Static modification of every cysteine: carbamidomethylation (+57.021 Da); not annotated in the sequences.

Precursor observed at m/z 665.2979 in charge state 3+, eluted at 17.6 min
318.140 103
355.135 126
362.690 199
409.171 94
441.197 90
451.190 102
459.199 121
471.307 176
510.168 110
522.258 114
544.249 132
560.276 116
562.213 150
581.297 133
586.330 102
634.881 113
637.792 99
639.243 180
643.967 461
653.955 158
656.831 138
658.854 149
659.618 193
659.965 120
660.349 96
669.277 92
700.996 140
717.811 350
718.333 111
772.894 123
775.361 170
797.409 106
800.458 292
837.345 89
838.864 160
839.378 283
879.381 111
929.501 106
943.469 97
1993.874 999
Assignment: M[+15.9949]GLEICDDDETIDKPAR [high, 90%]
Mods: oxidation on M1
Calculated mass: 1992.8769 Da
Mass error: -2.5 ppm
Share of listed intensity explained: 45%
Bond coverage: 7 of 16
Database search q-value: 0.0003
Protein: Methylcrotonoyl-CoA carboxylase subunit alpha, mitochondrial (LOC104216169, A0A1U7VDQ2)
Position in protein: 641-657
Ions assigned:
318.140 103 unassigned
355.135 126 unassigned
362.690 199 unassigned
409.171 94 unassigned
441.197 90 unassigned
451.190 102 unassigned
459.199 121 unassigned
471.307 176 y4
510.168 110 unassigned
522.258 114 unassigned
544.249 132 unassigned
560.276 116 b5
562.213 150 unassigned
581.297 133 unassigned
586.330 102 y5
634.881 113 unassigned
637.792 99 y11++
639.243 180 unassigned
643.967 461 precursor-CH4SO+++
653.955 158 unassigned
656.831 138 unassigned
658.854 149 unassigned
659.618 193 precursor-NH3+++
659.965 120 unassigned
660.349 96 unassigned
669.277 92 unassigned
700.996 140 unassigned
717.811 350 y12++
718.333 111 unassigned
772.894 123 unassigned
775.361 170 unassigned
797.409 106 unassigned
800.458 292 y7
837.345 89 unassigned
838.864 160 y14++
839.378 283 unassigned
879.381 111 unassigned
929.501 106 y8
943.469 97 unassigned
1993.874 999 precursor

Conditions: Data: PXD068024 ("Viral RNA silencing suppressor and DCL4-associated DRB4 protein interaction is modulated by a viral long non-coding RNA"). Organism: Nicotiana benthamiana. Sample conditions: material: leaf; treatment: TurboID-EYFP-p14 (bait); extract: streptavidin enrichment of biotinylated proteins; dose: 200 µM biotin; time: 40 h post-infiltration plus 6 h biotin; method: timsTOF Pro 2, DDA. The protein sample was treated with trypsin for digestion.